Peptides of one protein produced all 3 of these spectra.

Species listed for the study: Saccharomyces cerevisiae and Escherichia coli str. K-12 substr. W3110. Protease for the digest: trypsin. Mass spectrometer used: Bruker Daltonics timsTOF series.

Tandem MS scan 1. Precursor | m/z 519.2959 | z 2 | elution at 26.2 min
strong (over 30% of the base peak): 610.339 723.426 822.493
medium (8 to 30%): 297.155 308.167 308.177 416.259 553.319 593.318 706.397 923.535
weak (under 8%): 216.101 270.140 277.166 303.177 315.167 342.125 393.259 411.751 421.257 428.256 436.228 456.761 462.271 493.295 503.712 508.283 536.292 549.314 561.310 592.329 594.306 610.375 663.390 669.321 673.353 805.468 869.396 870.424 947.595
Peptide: [+43.0058]-ATVLGHIQR
Match confidence: fairly confident
Identified fragments:
  610.34 y5
  723.43 y6
  822.49 y7
  553.32 y4
  297.16 b3-H2O
  416.26 y3
  593.32 y5-NH3
  706.40 y6-NH3
  923.54 y8
  411.75 y7++
  462.27 y8++
  536.29 y4-NH3
  421.26 int. LGHI
  277.17 y4++
  216.10 b2
  428.26 b4
  303.18 y2
  315.17 b3
  805.47 y7-NH3
  436.23 int. GHIQ

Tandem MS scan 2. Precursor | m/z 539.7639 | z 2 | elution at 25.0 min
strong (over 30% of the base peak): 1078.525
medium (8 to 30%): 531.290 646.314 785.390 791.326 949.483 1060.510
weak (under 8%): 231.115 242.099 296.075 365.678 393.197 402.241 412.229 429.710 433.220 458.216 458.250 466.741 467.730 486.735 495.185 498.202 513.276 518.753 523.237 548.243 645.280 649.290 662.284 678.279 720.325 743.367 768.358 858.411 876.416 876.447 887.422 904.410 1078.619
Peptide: EFRDENIR
Match confidence: confident
Identified fragments:
  1078.53 p
  791.33 b6
  785.39 y6-NH3
  646.31 y5
  531.29 y4
  949.48 y7
  548.24 b4
  876.42 a7
  513.28 y4-H2O
  904.41 b7
  402.24 y3
  433.22 b3
  393.20 y6-NH3++

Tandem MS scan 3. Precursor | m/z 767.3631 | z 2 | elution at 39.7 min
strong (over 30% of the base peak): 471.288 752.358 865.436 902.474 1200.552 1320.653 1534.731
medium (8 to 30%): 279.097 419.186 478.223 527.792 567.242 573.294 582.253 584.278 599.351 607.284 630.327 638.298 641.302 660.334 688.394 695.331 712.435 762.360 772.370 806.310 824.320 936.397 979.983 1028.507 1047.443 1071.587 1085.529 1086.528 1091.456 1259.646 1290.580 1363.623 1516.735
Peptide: GIYDGYLGLYEDR
Match confidence: confident
Identified fragments:
  752.36 y6
  865.44 y7
  1200.55 y10
  695.33 y5
  582.25 y4
  1363.62 y11
  1086.53 y9 M+1
  1085.53 y9
  419.19 y3
  1028.51 y8

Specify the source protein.
ATP-dependent 6-phosphofructokinase isozyme 1 (pfkA, P0A797, Escherichia coli).

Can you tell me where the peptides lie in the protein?
GIYDGYLGLYEDR (37-49), EFRDENIR (76-83), ATVLGHIQR (245-253).

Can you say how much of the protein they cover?
They account for 30 of the protein's 320 residues (9%).